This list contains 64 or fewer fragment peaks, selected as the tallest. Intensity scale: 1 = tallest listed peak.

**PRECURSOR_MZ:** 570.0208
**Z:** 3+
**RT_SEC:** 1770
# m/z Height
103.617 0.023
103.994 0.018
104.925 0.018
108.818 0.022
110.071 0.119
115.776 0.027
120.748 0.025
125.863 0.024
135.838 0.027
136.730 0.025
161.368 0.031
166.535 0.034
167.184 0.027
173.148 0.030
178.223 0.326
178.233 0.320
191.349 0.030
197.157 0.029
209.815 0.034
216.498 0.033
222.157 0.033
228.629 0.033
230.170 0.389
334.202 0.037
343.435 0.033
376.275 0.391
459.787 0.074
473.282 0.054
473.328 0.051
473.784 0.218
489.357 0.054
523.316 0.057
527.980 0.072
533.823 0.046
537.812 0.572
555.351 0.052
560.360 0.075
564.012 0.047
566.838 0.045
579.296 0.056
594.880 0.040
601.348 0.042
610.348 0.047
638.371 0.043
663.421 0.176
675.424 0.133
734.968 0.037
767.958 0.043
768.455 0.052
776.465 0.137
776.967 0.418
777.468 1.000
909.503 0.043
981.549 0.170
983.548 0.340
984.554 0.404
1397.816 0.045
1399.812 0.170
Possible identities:
  [+229.1629]-EK[+229.1629]TEVSSLK[+229.1629] (confidence 0.99)
Molecular formula: C67[13C]12H137N14[15N]3O23; Monoisotopic mass: 1707.0387 Da; Precursor mass error: +1.1 ppm; Share of listed intensity explained: 23%; Backbone bonds with an ion: 6 of 8; Source protein: Golgin A3 (Golga3, D3ZLD5); Residues: 1180-1188; Taxon: Rattus norvegicus; Order not fixed by the main ion series: K2-E4
Identified fragments: 376.275 (y1), 230.170 (intact tag), 473.784 (b4^2), 663.421 (y4), 675.424 (y8^2), 523.316 (b5^2), 489.357 (y2), 610.348 (b7^2), 564.012 (prec-H2O^3), 566.838 (b6^2), 601.348 (b7-H2O^2)

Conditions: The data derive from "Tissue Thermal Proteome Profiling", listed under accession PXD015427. Source organism: Rattus norvegicus. Thermal proteome profiling is applied to tissues from animals dosed with the histone deacetylase inhibitor panobinostat, and to whole blood, to map proteome-wide thermal stability and organ-specific target and off-target engagement. Samples heated across a temperature range are multiplexed with TMT10 labels, so each run holds several temperature points. Peptides were produced with trypsin as the protease. Tandem mass spectra were obtained on Q Exactive by means of HCD fragmentation.